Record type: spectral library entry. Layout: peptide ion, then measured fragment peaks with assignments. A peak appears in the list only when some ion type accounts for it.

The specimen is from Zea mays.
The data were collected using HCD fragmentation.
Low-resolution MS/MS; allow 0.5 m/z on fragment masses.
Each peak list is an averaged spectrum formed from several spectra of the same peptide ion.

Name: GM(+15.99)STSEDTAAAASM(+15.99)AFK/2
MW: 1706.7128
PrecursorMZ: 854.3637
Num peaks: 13
129.2 18 y1-H2O
205.1 18 b2
599.3 18 y5
670.4 13 y6
724.1 100 b7
725.1 27 b7 13C
741.4 20 y7
812.5 24 y8
883.6 15 y9
967.5 19 b10 or y10-NH3
984.5 19 y10
1099.6 16 y11
1315.6 14 y13
Assignment confidence: very high, 99%